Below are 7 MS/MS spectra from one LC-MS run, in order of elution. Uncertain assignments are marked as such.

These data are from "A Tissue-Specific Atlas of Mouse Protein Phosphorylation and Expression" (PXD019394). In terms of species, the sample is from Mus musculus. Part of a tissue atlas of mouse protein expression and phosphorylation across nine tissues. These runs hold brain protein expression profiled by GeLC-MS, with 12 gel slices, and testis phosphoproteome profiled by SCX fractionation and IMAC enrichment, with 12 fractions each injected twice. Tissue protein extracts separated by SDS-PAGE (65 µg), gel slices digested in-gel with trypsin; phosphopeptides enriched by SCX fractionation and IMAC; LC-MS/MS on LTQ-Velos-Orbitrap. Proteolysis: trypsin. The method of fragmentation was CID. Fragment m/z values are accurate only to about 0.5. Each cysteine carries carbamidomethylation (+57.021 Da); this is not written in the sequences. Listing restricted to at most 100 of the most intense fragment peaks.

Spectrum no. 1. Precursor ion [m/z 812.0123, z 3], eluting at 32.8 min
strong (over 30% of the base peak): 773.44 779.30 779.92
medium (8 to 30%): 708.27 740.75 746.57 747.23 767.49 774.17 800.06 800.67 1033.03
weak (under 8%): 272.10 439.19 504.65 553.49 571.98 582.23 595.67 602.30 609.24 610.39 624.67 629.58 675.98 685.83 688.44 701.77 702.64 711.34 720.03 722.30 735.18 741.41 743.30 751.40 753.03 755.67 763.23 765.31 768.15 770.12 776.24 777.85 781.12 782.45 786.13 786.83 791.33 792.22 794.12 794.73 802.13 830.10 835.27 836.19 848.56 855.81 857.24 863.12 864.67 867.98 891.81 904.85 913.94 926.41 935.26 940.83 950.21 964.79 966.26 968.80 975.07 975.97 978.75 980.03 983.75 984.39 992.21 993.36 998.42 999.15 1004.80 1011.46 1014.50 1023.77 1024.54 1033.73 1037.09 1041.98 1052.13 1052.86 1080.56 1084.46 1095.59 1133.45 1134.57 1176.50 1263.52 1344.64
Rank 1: VDHGAEIITQS[Phospho]PSRSS[Phospho]VAS[Phospho]PR, probability 65% / VDHGAEIITQS[Phospho]PSRS[Phospho]SVAS[Phospho]PR, probability 15%
The peaks do not settle the modification site.
Explained peaks for the leading candidate: 773.44 -> y20-18^3 or y20-17^3 | 740.75 -> y19^3 or y12-18^2 | 1033.03 -> b19-98^2 or y18-18^2 | 708.27 -> b13^2 | 800.67 -> y13^2 | 746.57 -> y20-98^3 | 602.30 -> y10^2 | 272.10 -> y2 | 998.42 -> b18^2 | 1041.98 -> y18^2 | 776.24 -> y6 | 685.83 -> y11^2

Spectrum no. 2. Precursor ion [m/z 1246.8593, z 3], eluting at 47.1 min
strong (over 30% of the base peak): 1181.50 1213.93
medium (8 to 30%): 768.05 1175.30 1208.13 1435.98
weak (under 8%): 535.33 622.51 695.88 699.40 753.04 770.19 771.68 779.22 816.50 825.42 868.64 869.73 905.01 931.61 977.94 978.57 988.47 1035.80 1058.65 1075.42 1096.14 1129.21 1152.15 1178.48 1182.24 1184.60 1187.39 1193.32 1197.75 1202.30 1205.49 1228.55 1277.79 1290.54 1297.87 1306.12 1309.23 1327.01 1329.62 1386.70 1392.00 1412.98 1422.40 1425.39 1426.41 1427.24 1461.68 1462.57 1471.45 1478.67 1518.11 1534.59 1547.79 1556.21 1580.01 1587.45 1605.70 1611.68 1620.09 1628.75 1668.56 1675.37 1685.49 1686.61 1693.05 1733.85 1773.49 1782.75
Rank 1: SVS[Phospho]KESVASMGADS[Phospho]GDDFASDGSSSREDLSSQLLR isolated at M+1, probability 50% / S[Phospho]VSKESVASMGADS[Phospho]GDDFASDGSSSREDLSSQLLR isolated at M+1, probability 40%
The peaks do not settle the modification site.
Explained peaks for the leading candidate: 1213.93 -> parent-98^3 | 768.05 -> y14^2 | 1435.98 -> y27^2 | 1152.15 -> y33-98^3 | 1205.49 -> y22^2 | 1422.40 -> y28-98^2 | 1461.68 -> b28^2 | 977.94 -> y18^2 | 1686.61 -> b17-98 iso1 | 1685.49 -> b17-98 | 1556.21 -> b31-98^2 | 1386.70 -> y27-98^2 | 931.61 -> y8

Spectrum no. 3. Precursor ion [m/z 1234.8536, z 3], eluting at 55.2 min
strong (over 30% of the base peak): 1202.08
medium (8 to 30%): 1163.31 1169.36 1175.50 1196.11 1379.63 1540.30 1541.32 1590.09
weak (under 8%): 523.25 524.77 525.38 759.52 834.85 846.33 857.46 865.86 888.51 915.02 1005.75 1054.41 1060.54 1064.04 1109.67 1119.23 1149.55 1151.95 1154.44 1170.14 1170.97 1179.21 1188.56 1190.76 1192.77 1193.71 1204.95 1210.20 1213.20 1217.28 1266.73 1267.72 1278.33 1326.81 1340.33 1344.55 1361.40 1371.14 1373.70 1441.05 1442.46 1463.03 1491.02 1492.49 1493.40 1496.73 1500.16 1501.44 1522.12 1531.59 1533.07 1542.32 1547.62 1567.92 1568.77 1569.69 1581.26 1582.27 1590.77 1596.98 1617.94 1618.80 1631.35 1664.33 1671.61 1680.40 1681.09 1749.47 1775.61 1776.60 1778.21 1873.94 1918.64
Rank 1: WRS[Phospho]LPGS[Phospho]PEFLHQACPFMGCEESLSDGPPPR isolated at M+1, probability 99%
Explained peaks: 1202.08 -> parent-98^3 | 1541.32 -> b26-98^2 | 1540.30 -> y27^2 | 1590.09 -> b26^2 | 1379.63 -> y24^2 | 523.25 -> y5 | 1680.40 -> y29^2 | 525.38 -> b4-98 | 888.51 -> y16^2 | 834.85 -> b14-98^2 | 1266.73 -> y22^2 | 1631.35 -> y29-98^2 | 1581.26 -> b26-18^2 | 915.02 -> b15-98^2 | 1569.69 -> b27-98^2 | 846.33 -> b7-98 | 1547.62 -> y28-98^2 | 1596.98 -> y28^2

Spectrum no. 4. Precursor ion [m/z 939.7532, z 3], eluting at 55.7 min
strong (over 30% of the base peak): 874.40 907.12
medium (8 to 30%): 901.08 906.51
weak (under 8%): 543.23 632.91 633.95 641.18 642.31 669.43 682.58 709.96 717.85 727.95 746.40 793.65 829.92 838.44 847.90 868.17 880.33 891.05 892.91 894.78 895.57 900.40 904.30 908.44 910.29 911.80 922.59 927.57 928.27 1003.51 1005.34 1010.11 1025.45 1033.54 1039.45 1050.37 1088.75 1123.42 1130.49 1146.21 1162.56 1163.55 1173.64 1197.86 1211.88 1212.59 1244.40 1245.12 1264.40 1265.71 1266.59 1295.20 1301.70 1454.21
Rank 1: ARS[Phospho]MDS[Phospho]SDLSDGAVTLQEYLELKK isolated at M+1, probability 70% / ARS[Phospho]MDSS[Phospho]DLSDGAVTLQEYLELKK isolated at M+1, probability 20% / ARS[Phospho]MDSSDLS[Phospho]DGAVTLQEYLELKK isolated at M+1, probability 5%
The peaks do not settle the modification site.
Explained peaks for the leading candidate: 907.12 -> parent-98^3 | 1295.20 -> y22^2 | 1088.75 -> y19^2 | 641.18 -> b5 | 746.40 -> y13^2 | 1005.34 -> y18^2 | 1050.37 -> y8 | 642.31 -> b5 iso1

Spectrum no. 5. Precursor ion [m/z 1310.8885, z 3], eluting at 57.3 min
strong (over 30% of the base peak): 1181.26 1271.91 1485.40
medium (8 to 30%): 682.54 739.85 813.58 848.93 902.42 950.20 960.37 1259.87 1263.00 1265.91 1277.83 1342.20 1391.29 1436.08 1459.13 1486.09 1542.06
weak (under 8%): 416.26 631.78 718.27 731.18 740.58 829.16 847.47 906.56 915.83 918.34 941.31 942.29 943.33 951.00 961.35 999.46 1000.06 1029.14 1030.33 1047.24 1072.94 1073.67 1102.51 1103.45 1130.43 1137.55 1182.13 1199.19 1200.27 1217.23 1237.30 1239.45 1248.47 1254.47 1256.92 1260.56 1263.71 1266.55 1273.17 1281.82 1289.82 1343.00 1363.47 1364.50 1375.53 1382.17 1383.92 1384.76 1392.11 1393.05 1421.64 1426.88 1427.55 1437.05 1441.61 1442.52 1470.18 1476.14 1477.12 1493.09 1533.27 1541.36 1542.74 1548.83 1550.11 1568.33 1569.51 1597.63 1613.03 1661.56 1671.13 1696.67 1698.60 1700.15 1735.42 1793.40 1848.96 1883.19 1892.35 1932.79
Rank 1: SQEDEEEISTS[Phospho]PGVSEFVSDAFDTCSLNQEDLRK isolated at M+2, probability 95%
Explained peaks: 1485.40 -> y26^2 | 1181.26 -> y20^2 | 682.54 -> y11^2 | 950.20 -> y16^2 | 848.93 -> y14^2 | 1391.29 -> y24^2 | 1277.83 -> parent-98^3 | 1436.08 -> y26-98^2 | 902.42 -> y7 | 1542.06 -> y27^2 | 739.85 -> y12^2 | 813.58 -> y13^2 | 960.37 -> b8 | 1342.20 -> y24-98^2 | 999.46 -> y17^2 | 1137.55 -> y19^2 | 961.35 -> b8 iso1 | 1696.67 -> y14 | 1735.42 -> y30^2 | 416.26 -> y3 | 1102.51 -> y9 | 847.47 -> b7 | 718.27 -> b6 | 1932.79 -> b18-98 | 1130.43 -> b10-18

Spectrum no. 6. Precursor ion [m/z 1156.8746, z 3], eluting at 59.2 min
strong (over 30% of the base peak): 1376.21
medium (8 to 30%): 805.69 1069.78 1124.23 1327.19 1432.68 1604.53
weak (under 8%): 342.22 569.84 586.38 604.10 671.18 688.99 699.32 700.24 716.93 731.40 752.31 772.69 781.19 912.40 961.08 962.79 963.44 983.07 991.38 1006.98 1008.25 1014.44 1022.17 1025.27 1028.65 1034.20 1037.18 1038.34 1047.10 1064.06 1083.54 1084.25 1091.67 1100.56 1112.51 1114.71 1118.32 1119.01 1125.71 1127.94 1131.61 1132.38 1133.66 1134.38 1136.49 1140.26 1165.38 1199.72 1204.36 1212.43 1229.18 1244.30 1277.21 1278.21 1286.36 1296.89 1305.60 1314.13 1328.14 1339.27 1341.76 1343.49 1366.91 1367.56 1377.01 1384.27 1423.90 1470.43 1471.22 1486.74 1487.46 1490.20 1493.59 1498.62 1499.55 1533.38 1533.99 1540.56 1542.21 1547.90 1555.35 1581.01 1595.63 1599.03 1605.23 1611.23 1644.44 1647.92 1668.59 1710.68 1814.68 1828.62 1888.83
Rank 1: LFIDDLPDLEDAEGTDVS[Phospho]VEDQIKETDIPR isolated at M+1, probability 80% / LFIDDLPDLEDAEGTDVSVEDQIKET[Phospho]DIPR isolated at M+1, probability 10% / LFIDDLPDLEDAEGT[Phospho]DVSVEDQIKETDIPR isolated at M+1, probability 5%
The peaks do not settle the modification site.
Explained peaks for the leading candidate: 1376.21 -> y24^2 | 1327.19 -> y24-98^2 or y23^2 | 1124.23 -> parent-98^3 | 1604.53 -> y28^2 | 1432.68 -> y25^2 | 805.69 -> y14-98^2 or y13^2 | 1069.78 -> y28^3 | 1490.20 -> y26^2 | 1286.36 -> b11 | 912.40 -> y15^2 | 604.10 -> b5 | 1343.49 -> y11 | 991.38 -> y17^2 | 1006.98 -> y18-98^2 | 962.79 -> y16^2 | 1305.60 -> b23^2 | 1644.44 -> b15

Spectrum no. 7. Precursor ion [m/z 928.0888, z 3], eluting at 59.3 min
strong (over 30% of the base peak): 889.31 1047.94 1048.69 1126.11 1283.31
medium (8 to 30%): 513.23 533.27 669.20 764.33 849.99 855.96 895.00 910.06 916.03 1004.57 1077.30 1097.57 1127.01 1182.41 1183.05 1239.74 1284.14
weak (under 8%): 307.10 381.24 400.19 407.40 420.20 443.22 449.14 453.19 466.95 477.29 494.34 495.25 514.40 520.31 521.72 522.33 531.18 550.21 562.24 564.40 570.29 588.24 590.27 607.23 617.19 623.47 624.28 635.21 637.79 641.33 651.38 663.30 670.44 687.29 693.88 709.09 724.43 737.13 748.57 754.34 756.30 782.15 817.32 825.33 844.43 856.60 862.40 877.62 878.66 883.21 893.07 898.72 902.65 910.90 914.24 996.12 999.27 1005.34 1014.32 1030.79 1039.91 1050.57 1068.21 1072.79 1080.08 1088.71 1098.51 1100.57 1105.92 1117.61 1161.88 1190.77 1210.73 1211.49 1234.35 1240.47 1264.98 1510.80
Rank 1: SESGGLGVSMVEYVLSSS[Phospho]PGDSCLRK isolated at M+1, probability 85% / SESGGLGVSMVEYVLSS[Phospho]SPGDSCLRK isolated at M+1, probability 5%
The peaks do not settle the modification site.
Explained peaks for the leading candidate: 1126.11 -> y20^2 | 1047.94 -> y18^2 | 1283.31 -> y24^2 | 889.31 -> y15^2 | 1097.57 -> y19^2 | 1239.74 -> y23^2 | 669.20 -> b8-18 | 1182.41 -> y21^2 | 1004.57 -> y17^2 or b11 | 855.96 -> y24^3 | 1077.30 -> y20-98^2 | 513.23 -> b6-18 | 895.00 -> parent-98^3 | 663.30 -> y5 | 531.18 -> b6 | 687.29 -> b8 | 817.32 -> y7-18 | 514.40 -> b6-18 iso1